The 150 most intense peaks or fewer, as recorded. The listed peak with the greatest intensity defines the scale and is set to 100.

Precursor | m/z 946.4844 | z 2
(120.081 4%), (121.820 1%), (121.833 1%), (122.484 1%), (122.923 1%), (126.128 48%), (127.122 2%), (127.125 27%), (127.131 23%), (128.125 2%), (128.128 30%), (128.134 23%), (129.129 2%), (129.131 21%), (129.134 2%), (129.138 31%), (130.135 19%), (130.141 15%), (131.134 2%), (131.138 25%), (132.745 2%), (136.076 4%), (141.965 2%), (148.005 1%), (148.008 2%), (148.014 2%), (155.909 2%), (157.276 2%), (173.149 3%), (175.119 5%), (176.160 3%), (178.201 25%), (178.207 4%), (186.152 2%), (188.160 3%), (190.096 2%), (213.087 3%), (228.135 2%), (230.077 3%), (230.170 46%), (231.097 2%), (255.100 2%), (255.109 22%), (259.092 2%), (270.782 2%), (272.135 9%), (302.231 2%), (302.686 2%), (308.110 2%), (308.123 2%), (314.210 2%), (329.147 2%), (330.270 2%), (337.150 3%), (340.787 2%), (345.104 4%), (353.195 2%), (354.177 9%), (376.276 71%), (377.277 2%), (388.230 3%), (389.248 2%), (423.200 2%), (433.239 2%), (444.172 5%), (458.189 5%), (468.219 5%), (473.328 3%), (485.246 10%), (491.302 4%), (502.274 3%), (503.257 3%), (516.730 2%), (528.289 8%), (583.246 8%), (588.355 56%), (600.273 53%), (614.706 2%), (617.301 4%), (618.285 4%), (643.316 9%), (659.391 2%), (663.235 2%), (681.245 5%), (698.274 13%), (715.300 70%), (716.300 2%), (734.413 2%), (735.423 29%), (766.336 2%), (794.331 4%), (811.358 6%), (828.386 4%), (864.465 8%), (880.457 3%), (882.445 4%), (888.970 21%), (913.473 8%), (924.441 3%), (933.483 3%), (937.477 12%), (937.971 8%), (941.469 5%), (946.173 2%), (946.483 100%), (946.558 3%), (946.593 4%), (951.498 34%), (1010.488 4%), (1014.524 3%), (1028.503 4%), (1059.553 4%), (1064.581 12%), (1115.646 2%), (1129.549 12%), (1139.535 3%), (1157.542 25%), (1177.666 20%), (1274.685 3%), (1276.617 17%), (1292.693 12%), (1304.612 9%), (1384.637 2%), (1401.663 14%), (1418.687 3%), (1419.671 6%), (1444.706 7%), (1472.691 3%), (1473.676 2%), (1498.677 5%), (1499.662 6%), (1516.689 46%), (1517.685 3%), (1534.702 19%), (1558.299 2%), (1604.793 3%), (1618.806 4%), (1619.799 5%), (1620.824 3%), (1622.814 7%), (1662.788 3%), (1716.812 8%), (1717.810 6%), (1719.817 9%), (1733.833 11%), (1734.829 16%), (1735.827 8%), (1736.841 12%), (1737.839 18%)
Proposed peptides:
- DRVNDDLISEFPDK(+229.16)	very high
Mods: a TMT 6/10/11-plex tag on K14
Chemical formula: C79[13C]4H131N20[15N]O29
Theoretical neutral mass: 1890.9526 Da
Precursor error: +0.9 ppm
Matched intensity: 77%
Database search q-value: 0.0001
From protein: Disks large homolog 1 (Dlg1, Q811D0)
Protein positions: 726-739
Neutral mass: 1890.954 Da
Assignments:
ion	m/z
y1 +K(+229.16)	376.276
y2 +D	491.302
y3 +P	588.355
y4 +F	735.423
y5 +E	864.465
y6 +S	951.498
y7 +I	1064.581
y8 +L	1177.666
y9 +D	1292.693
y12 +VND	1620.824
y13²⁺ +R	888.970
b2 +DR	272.135
b4 +VN	485.246
b5 +D	600.273
b6 +D	715.300
b7 +L	828.386
b8 +I	941.469
b9 +S	1028.503
b10 +E	1157.542
b11 +F	1304.612
b12 +P	1401.663
b13 +D	1516.689
y6-H2O	933.483
y9-H2O	1274.685
y13-NH3²⁺	880.457
b2-NH3	255.109
b3-H2O	353.195
b3-NH3	354.177
b4-NH3	468.219
b5-NH3	583.246
b6-NH3	698.274
b7-NH3	811.358
b8-NH3	924.441
b9-H2O	1010.488
b10-H2O	1139.535
b12-NH3	1384.637
b13-H2O	1498.677
b13-NH3	1499.662
a8	913.473
a10	1129.549
a11	1276.617
precursor-H2O²⁺	937.477
precursor²⁺	946.483
int(PD)	213.087
int(ND)	230.077
int(LIS)	314.210
int(VND)	329.147
int(NDD)	345.104
int(VNDD)	444.172
int(NDDL)	458.189
immonium F	120.081
intact tag	230.170
tag reporter	126.128
tag reporter	127.122
tag reporter	127.125
tag reporter	127.131
tag reporter	128.125
tag reporter	128.128
tag reporter	128.134
tag reporter	129.129
tag reporter	129.131
tag reporter	129.134
tag reporter	129.138
tag reporter	130.135
tag reporter	130.141
tag reporter	131.134
tag reporter	131.138
y1 iso1	377.277
b6 iso1	716.300
precursor-H2O²⁺ iso1	937.971
b13 iso1	1517.685

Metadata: Organism: Mus musculus. Sample conditions: run type: fraction series; material: liver; genotype: Hlcs floxed; time: 24 h fasted; tmt mix: eGFP-injected control and iCre-injected Hlcs liver knockout; fraction: 7. Proteins were proteolysed with trypsin. Which instrument and fragmentation? Orbitrap Fusion Lumos and HCD.